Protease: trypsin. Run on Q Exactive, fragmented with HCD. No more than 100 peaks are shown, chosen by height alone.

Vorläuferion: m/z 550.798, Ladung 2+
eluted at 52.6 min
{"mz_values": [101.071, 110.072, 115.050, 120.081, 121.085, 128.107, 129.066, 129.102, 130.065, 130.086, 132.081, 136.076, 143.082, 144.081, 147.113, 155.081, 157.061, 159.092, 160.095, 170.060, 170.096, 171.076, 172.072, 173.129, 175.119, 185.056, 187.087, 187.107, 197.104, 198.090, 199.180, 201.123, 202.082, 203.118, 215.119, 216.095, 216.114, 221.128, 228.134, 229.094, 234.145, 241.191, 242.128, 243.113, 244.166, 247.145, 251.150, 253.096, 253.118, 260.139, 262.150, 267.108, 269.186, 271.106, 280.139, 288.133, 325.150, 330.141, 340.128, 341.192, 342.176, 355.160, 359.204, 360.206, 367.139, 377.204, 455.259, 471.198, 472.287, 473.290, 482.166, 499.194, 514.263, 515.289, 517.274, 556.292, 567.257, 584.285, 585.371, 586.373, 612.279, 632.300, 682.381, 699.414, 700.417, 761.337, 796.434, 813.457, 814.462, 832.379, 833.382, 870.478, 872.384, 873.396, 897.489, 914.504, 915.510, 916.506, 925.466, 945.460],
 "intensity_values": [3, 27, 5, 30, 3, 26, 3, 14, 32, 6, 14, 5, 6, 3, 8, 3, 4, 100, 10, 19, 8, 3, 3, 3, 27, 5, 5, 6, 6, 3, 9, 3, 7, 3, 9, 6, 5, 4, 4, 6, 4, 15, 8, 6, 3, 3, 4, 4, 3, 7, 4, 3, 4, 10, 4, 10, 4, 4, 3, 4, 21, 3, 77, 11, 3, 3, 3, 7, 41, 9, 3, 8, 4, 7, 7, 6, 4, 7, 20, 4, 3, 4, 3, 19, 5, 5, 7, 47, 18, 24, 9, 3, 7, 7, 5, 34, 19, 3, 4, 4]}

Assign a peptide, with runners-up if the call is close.
WTNNLLPSR
Certainty: 0.99
Alternative assignments: none found

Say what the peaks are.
{"175.119": "y1", "262.150": "y2", "359.204": "y3", "472.287": "y4", "585.371": "y5", "699.414": "y6", "813.457": "y7", "914.504": "y8", "288.133": "b2", "341.192": "y3-18", "342.176": "y3-17", "455.259": "y4-17", "228.134": "y4-17(2+)", "682.381": "y6-17", "796.434": "y7-17", "499.194": "b4-17", "612.279": "b5-17", "260.139": "a2", "229.094": "internal NN", "330.141": "internal TNN", "159.092": "imm(W)", "160.095": "imm(W) M+1", "360.206": "y3 M+1", "473.290": "y4 M+1", "586.373": "y5 M+1", "700.417": "y6 M+1", "814.462": "y7 M+1", "915.510": "y8 M+1", "916.506": "y8 M+2"}